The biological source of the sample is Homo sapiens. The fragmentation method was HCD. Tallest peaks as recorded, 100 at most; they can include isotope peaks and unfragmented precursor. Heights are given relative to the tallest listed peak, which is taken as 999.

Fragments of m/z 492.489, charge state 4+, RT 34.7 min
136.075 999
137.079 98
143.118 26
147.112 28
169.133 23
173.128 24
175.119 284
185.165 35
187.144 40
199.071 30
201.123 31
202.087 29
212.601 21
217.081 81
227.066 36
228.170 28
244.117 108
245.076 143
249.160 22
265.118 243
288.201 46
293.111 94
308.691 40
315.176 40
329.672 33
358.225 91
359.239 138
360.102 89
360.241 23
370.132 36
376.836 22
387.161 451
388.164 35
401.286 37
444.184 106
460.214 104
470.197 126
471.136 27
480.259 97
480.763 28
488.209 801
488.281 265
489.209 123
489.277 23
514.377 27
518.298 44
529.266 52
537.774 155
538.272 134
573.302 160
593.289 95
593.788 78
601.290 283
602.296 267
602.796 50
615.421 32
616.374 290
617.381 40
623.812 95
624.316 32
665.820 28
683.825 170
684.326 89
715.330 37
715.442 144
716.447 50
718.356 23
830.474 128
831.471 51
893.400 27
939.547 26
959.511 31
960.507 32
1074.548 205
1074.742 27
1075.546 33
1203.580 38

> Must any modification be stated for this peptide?
No modifications to list.

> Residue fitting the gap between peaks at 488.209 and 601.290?
A gap of 113.081 fits leucine or isoleucine (L/I), residue mass 113.084.

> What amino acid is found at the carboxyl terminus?
That is arginine (R).

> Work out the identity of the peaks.
136.075 imm Y, 137.079 imm Y isotope, 175.119 y1, 199.071 int(DT-H2O), 217.081 int(DT), 227.066 int(ED-H2O), 228.170 int(VK), 245.076 int(ED), 265.118 int(YE-CO), 288.201 y2, 293.111 int(YE), 308.691 y5 2+, 358.225 y6 2+, 359.239 y3, 360.102 int(DED), 360.241 y3 isotope, 370.132 b3-NH3, 387.161 b3, 388.164 b3 isotope, 460.214 a4, 470.197 b4-H2O, 480.259 y8 2+, 480.763 y8 2+ isotope, 488.209 b4, 488.281 y4, 489.209 b4 isotope, 537.774 y9 2+, 538.272 y9 2+ isotope, 593.289 y10-H2O 2+, 593.788 y10-H2O 2+ isotope, 601.290 b5, 616.374 y5, 617.381 y5 isotope, 683.825 y11 2+, 684.326 y11 2+ isotope, 715.442 y6, 716.447 y6 isotope, 830.474 y7, 831.471 y7 isotope, 893.400 b7, 959.511 y8, 960.507 y8 isotope, 1074.548 y9, 1075.546 y9 isotope, 1203.580 y10

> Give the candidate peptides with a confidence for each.
RDDTIYEDEDVKEAIR
Assignment confidence: 99%